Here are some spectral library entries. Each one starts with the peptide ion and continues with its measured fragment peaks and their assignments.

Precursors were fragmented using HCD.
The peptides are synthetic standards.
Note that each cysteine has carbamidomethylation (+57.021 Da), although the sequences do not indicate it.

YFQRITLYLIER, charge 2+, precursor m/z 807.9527
[112.087, 11%] imm. R-NH3
[120.081, 25%] imm. F
[136.076, 70%] imm. Y
[158.092, 11%] y1-NH3
[175.119, 100%] y1
[251.114, 10%]
[268.140, 19%]
[269.123, 15%]
[276.134, 10%] int FQ
[277.155, 9%] int LY
[283.144, 50%] a2
[287.134, 16%] y2-NH3
[304.161, 12%] y2
[311.139, 14%] b2
[415.207, 10%]
[417.245, 9%] y3
[530.328, 13%] y4
[578.268, 13%] b4-NH3
[595.295, 17%] b4
[652.885, 9%] y10++
[693.391, 24%] y5
[785.941, 15%]
[798.951, 8%] precursor-H2O++
[799.441, 16%] precursor-NH3++
[894.518, 9%] a7
[907.523, 61%] y7
[922.515, 28%] b7
[1020.608, 49%] y8
[1057.581, 16%] a8
[1085.579, 42%] b8
[1159.681, 24%] y9-NH3
[1170.665, 24%] a9
[1198.662, 38%] b9
[1270.719, 9%]
[1283.748, 14%] a10
[1287.740, 20%] y10-NH3
[1311.752, 9%] b10
[1412.796, 21%] a11
[1440.785, 17%] b11
[1458.799, 9%]
Match probability: 0.99

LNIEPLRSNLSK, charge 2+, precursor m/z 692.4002
[129.102, 16%] y1-H2O
[130.086, 7%] y1-NH3
[147.113, 17%] y1
[183.113, 9%]
[200.139, 15%] a2
[211.107, 9%] b2-NH3
[226.155, 6%]
[228.134, 100%] b2
[234.144, 23%] y2
[243.133, 7%] int IE
[244.165, 25%]
[296.195, 7%]
[341.218, 21%] b3
[357.176, 7%] int NIE
[442.266, 4%] a4
[457.774, 16%] y8++
[470.262, 6%] b4
[522.295, 8%] y9++
[578.838, 15%] y10++
[635.859, 20%] y11++
[641.343, 9%]
[683.896, 11%]
[768.439, 5%]
[786.445, 10%]
[896.533, 8%] y8-H2O
[897.513, 16%] y8-NH3
[914.541, 99%] y8
[968.450, 6%]
[1025.546, 6%]
[1026.566, 7%] y9-NH3
[1037.571, 9%] b9
[1043.584, 39%] y9
[1111.516, 6%]
[1122.673, 9%]
[1139.502, 20%]
[1150.657, 10%] b10
[1156.668, 25%] y10
[1237.692, 10%] b11
[1270.713, 5%] y11
[1281.680, 5%]
Match probability: 0.99

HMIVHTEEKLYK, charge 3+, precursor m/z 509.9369
[110.071, 100%] imm. H
[129.102, 46%] y1-H2O
[130.086, 19%] y1-NH3
[136.076, 18%] imm. Y
[147.113, 20%] y1
[193.108, 26%]
[217.137, 9%] int MI-CO
[231.097, 4%] int TE
[237.135, 5%] int VH
[240.134, 10%] int EK-H2O
[241.112, 7%] a2
[245.132, 7%] int MI
[258.145, 4%] int EK
[269.106, 35%] b2
[292.165, 4%] y2-H2O
[309.662, 11%] b5++
[310.176, 17%] y2
[337.183, 4%]
[351.181, 6%] b6-H2O++
[360.187, 5%] b6++
[364.180, 16%] b3-H2O
[382.190, 23%] b3
[415.702, 4%] b7-H2O++
[423.261, 5%] y3
[424.707, 4%] b7++
[445.901, 5%]
[453.264, 6%] a4
[481.259, 29%] b4
[489.230, 5%] b8++
[503.934, 6%] precursor-H2O+++
[515.272, 6%] y8-H2O++
[524.277, 5%] y8++
[544.271, 6%] b9-H2O++
[553.276, 5%] b9++
[583.309, 6%]
[601.318, 8%]
[618.318, 4%] b5
[720.366, 4%]
[819.437, 4%]
[910.487, 6%] y7
Match probability: 0.99

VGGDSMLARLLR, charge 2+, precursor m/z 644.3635
[112.087, 5%] imm. R-NH3
[120.080, 5%]
[129.102, 16%] a2
[157.097, 13%] b2
[158.092, 5%] y1-NH3
[159.091, 7%]
[175.119, 57%] y1
[191.084, 5%] int SM-CO
[214.118, 5%] b3
[219.079, 5%] int SM
[288.202, 6%] y2
[317.108, 4%] int GGDS
[329.146, 6%] b4
[401.287, 11%] y3
[436.779, 6%] y7++
[437.255, 6%]
[480.294, 100%] y8++
[540.363, 8%] y4-NH3
[566.322, 6%] y10++
[594.828, 17%] y11++
[611.398, 29%] y5-NH3
[628.425, 4%] y5
[635.358, 12%] precursor-H2O++
[635.855, 13%] precursor-NH3++
[724.482, 28%] y6-NH3
[757.480, 4%]
[803.480, 4%]
[855.523, 12%] y7-NH3
[887.440, 8%] b9
[942.555, 14%] y8-NH3
[972.531, 6%] a10
[1000.524, 7%] b10
[1032.556, 4%]
[1057.583, 5%] y9-NH3
[1085.613, 17%] a11
[1113.607, 11%] b11
[1114.606, 15%] y10-NH3
[1128.613, 5%]
[1131.621, 7%] y10
[1171.624, 31%] y11-NH3
Match probability: 0.99

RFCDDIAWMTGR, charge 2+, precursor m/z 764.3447
[104.052, 12%] imm. M
[112.087, 24%] imm. R-NH3
[115.085, 13%]
[120.081, 19%] imm. F
[129.102, 32%]
[130.064, 12%]
[136.074, 11%]
[147.111, 14%]
[157.108, 19%] y1-H2O
[158.092, 25%] y1-NH3
[159.091, 71%] imm. W
[175.119, 49%] y1
[215.112, 12%] y2-NH3
[232.141, 17%] y2
[259.155, 39%]
[287.151, 15%] b2-NH3
[316.160, 24%] y3-NH3
[406.197, 21%]
[464.224, 18%] y4
[507.245, 13%]
[562.208, 26%] b4-NH3
[579.234, 56%] b4
[622.275, 13%]
[650.309, 15%] y5
[677.233, 50%] b5-NH3
[694.259, 86%] b5
[721.342, 22%] y6
[755.833, 100%] precursor-NH3++
[807.345, 19%] b6
[834.429, 77%] y7
[850.383, 13%] a7
[861.342, 18%]
[878.381, 66%] b7
[949.453, 48%] y8
[1036.469, 22%] a8
[1064.467, 40%] b8
[1167.511, 16%]
[1224.514, 23%] y10
[1371.584, 27%] y11
[1372.564, 15%]
Match probability: 0.99